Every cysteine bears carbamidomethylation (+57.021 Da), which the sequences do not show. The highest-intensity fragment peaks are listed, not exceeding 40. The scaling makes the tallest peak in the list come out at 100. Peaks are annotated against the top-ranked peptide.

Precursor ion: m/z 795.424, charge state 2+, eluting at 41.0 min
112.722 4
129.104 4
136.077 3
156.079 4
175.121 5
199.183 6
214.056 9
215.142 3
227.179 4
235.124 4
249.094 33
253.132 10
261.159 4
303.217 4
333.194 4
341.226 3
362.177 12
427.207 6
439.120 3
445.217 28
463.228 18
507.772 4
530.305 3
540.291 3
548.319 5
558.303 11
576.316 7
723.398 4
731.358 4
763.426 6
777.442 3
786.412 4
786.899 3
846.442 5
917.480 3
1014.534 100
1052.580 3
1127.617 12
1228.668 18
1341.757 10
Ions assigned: y(1) +R (175.121); y(2) +K (303.217); y(7) (846.442); y(8) +A (917.480); y(9) +P (1014.534); y(9) 2+ (507.772); y(10) +L (1127.617); y(11) +T (1228.668); y(12) +I (1341.757); b(2) +TM(+15.99) (249.094); b(3) +I (362.177); b(4) +T (463.228); b(5) +L (576.316); b(4)-H2O (445.217); b(5)-H2O (558.303); a(5) (548.319); prec-CH4SO 2+ (763.426); prec-H2O 2+ (786.412); internal IT (215.142)
Peptide call: TM(+15.99)ITLPAGVEEEKR
Chance of being right: 0.99
Share of listed intensity explained: 76%
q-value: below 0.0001
Protein match: Cyclic di-AMP binding protein CbpA (cbpA, A0A2R7ZVN0)
Protein's organism: Carnobacterium divergens

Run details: The proteins had been digested by trypsin. Acquired on Q Exactive HF-X with HCD.